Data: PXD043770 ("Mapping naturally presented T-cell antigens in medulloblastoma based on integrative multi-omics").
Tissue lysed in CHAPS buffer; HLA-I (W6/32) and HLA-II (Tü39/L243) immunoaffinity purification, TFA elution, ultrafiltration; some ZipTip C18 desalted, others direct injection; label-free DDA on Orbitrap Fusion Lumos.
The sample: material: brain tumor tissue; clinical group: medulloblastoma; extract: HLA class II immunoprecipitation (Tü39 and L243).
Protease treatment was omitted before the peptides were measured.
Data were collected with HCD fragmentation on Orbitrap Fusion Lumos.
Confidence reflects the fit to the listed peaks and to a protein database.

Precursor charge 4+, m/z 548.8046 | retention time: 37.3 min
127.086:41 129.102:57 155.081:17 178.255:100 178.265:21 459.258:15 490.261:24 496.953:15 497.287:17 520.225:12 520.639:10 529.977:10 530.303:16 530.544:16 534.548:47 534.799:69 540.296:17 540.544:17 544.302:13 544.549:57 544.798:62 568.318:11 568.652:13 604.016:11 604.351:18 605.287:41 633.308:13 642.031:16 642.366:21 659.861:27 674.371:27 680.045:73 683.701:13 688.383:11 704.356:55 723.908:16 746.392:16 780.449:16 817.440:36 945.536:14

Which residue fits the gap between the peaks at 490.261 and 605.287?
That is a gap of 115.026, so it matches aspartate (D) (residue mass 115.027).

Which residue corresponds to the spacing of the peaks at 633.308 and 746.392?
Between the peaks lies a gap of 113.084, matching leucine or isoleucine (L/I), for which the residue mass is 113.084.

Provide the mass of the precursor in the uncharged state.
Mass (neutral) 2191.189 Da, computed as (m/z − 1.00728) × 4.

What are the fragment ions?
490.261 → y4+
605.287 → y5+ +D
704.356 → y6+ +V
817.440 → y7+ +I
945.536 → y8+ +K
659.861 → y11++ +NMK
723.908 → y12++ +K
780.449 → y13++ +L
520.639 → y13+++
604.016 → y15+++ +HL
642.031 → y16+++ +N
680.045 → y17+++ +N
534.548 → y18++++ +P
155.081 → b2+ +GP
520.225 → b5+ +NNH
633.308 → b6+ +L
746.392 → b7+ +L
688.383 → b12++
459.258 → b12+++
496.953 → b13+++ +I
529.977 → b14+++ +V
568.318 → b15+++ +D
129.102 → y1-H2O+
127.086 → a2+
544.302 → p-H2O++++
544.549 → p-NH3++++
497.287 → b13+++ 13C
534.799 → y18++++ 13C
544.798 → p-NH3++++ 13C
568.652 → b15+++ 13C
604.351 → y15+++ 13C
642.366 → y16+++ 13C

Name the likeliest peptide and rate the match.
GPNNHLLKNMKKIVDQNTK
ID confidence: 99%
Other possibilities: none close